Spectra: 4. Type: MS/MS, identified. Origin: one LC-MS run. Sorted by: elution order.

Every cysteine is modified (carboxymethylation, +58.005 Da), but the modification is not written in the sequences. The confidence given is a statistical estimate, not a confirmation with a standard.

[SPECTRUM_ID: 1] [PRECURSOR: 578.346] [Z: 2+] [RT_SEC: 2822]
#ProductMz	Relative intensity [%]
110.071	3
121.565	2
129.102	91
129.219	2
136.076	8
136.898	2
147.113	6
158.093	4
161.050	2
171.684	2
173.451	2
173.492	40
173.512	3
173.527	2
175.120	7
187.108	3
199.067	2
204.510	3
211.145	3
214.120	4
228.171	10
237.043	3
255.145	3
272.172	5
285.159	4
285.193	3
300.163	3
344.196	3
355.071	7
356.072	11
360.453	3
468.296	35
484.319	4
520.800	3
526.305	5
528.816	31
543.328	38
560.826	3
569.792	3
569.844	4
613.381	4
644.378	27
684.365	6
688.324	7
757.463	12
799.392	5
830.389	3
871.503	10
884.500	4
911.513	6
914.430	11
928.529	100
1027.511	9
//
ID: VKGNLTPLTGR - 0.99
Mods: none | Calculated mass: 1154.6772 Da | Bond coverage: 7 of 10
Explained peaks: {"y1-NH3+": 158.093, "y1+": 175.120, "b2-NH3+": 211.145, "b2+": 228.171, "y5++": 272.172, "int GNL": 285.159, "b3+": 285.193, "y5-NH3+": 526.305, "y10++": 528.816, "y5+": 543.328, "p-NH3++": 569.844, "y6+": 644.378, "y7+": 757.463, "y8+": 871.503, "y9-NH3+": 911.513, "y9+": 928.529}

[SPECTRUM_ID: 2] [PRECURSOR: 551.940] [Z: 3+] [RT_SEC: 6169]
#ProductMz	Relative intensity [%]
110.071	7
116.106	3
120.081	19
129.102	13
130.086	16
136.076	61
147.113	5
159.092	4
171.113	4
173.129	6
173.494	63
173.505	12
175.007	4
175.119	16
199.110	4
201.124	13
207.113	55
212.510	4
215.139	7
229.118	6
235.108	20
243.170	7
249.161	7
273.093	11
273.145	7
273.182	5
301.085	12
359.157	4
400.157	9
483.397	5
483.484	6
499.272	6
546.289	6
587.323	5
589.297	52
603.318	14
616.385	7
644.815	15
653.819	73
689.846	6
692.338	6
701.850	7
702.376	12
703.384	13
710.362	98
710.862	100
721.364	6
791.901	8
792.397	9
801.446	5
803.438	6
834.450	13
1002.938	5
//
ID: AYLEGTCVEWLRR - 0.90
Mods: only the fixed ones | Calculated mass: 1652.7981 Da | Bond coverage: 5 of 12
Explained peaks: {"Y immonium": 136.076, "W immonium": 159.092, "y1+": 175.119, "int VE-CO": 201.124, "a2+": 207.113, "int VE": 229.118, "b2+": 235.108, "y9++": 589.297, "y10-H2O++": 644.815, "y10++": 653.819, "y11-NH3++": 701.850, "y11++": 710.362, "y11++ iso1": 710.862, "y12++": 791.901, "y12++ iso1": 792.397}

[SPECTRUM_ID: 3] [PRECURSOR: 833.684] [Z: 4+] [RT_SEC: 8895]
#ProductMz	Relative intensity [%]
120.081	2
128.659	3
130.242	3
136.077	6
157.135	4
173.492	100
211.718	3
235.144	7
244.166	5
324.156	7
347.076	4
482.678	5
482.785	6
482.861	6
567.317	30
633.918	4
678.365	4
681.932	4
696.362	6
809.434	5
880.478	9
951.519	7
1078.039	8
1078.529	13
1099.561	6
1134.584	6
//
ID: YVECSALTQKGLKNVFDEAILAALEPPEPK - 0.90
Mods: only the fixed ones | Calculated mass: 3330.7057 Da | Bond coverage: 8 of 29
Explained peaks: {"F immonium": 120.081, "Y immonium": 136.077, "a2+": 235.144, "y2+": 244.166, "int EPP": 324.156, "y5+": 567.317, "y6+": 696.362, "y7+": 809.434, "y8+": 880.478, "y9+": 951.519, "b19++": 1078.039, "b20++": 1134.584}

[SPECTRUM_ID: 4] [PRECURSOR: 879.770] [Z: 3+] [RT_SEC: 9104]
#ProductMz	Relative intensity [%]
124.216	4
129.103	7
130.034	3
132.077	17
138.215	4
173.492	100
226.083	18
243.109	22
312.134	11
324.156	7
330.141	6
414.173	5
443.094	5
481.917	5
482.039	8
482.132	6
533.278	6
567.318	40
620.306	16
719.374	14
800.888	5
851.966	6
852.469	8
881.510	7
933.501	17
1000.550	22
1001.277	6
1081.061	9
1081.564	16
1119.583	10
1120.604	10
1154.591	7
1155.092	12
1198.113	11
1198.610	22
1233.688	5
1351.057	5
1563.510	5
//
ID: NQSFCPTVNLDKLWTLVSEQTR - 0.90
Mods: only the fixed ones | Calculated mass: 2636.2905 Da | Bond coverage: 10 of 21
Explained peaks: {"b2-NH3+": 226.083, "b2+": 243.109, "b3-H2O+": 312.134, "b3+": 330.141, "y4+": 533.278, "y5+": 620.306, "y6+": 719.374, "y14++": 851.966, "y14++ iso1": 852.469, "y8+": 933.501, "y17++": 1000.550, "y18++": 1081.061, "y18++ iso1": 1081.564, "y9+": 1119.583, "y19++": 1154.591, "y19++ iso1": 1155.092, "y20++": 1198.113, "y20++ iso1": 1198.610}

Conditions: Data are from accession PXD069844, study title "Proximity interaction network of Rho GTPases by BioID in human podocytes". Species sampled: Homo sapiens. BioID proximity labelling in immortalized human podocytes with BirA-tagged RhoA, Rac1 and Cdc42 baits. Baits cover wild-type, nucleotide-free and constitutively active forms to map interactors of each nucleotide state. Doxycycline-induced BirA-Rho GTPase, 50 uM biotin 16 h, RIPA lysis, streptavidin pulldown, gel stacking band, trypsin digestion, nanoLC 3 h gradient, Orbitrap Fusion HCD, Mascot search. Conditions of this sample: material: immortalized podocytes, streptavidin pulldown; treatment: BioID bait Cdc42; genotype: wild type. The protease used was trypsin. Data acquired on Orbitrap Fusion.